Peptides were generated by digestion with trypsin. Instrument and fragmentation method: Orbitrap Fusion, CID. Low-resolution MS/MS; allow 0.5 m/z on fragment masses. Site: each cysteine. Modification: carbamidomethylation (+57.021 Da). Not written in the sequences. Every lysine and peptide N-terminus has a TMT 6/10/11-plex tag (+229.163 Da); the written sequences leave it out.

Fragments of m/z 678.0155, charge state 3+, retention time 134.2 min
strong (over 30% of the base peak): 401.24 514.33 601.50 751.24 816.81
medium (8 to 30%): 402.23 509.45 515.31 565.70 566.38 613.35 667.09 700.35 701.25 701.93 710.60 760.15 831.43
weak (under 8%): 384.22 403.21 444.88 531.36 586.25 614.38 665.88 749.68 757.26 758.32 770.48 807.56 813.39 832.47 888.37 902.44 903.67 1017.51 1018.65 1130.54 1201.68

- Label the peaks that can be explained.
  401.24 = y3 +PER; 514.33 = y4 +L; 613.35 = y5 +V; 700.35 = y6 +S; 831.43 = y7 +M; 902.44 = y8 +A; 751.24 = y13++; 531.36 = b3 +TAE; 757.26 = b5 +PE; 888.37 = b6 +M; 444.88 = b6++; 1017.51 = b7 +E; 509.45 = b7++; 1130.54 = b8 +L; 565.70 = b8++; 1201.68 = b9 +A; 601.50 = b9++; 667.09 = b10++ +M; 710.60 = b11++ +S; 760.15 = b12++ +V; 816.81 = b13++ +L; 701.25 = b11-H2O++; 515.31 = y4 isotope; 614.38 = y5 isotope; 758.32 = b5 isotope; 832.47 = y7 isotope; 1018.65 = b7 isotope

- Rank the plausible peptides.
  #1 TAEPEMELAMSVLPER: very high

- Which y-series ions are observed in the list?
  y3, y4, y5, y6, y7, y8 and y13.

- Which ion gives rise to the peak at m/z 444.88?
  m/z 444.88 is b6++: the first 6 residues (TAEPEM), charge 2+.